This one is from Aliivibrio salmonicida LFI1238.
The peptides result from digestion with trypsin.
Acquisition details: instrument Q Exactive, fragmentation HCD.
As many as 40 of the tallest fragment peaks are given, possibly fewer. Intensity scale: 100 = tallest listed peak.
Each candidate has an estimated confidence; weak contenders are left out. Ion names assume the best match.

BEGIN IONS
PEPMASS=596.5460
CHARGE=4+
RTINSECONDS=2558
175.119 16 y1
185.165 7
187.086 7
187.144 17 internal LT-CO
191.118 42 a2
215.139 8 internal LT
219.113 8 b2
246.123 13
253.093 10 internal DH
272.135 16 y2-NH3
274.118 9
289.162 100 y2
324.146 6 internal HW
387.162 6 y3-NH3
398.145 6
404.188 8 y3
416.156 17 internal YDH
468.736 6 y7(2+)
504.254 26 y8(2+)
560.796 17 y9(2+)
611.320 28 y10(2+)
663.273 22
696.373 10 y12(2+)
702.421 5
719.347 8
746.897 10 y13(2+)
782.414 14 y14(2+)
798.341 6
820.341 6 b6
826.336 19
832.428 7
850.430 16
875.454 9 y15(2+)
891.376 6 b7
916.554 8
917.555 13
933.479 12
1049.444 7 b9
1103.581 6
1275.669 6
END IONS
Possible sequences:
- AFYDHWATGLTLAVNYRN[Deamidated]NR (0.95)
Chemical formula: C108H155N31O31 | Calculated monoisotopic mass: 2382.1505 Da | Explained intensity: 70% | Bond coverage: 13 of 19 | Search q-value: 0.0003 | From protein: Outer membrane protein (VSAL_I1132, B6EJ86) | Protein positions: 61-80 | Species: Aliivibrio salmonicida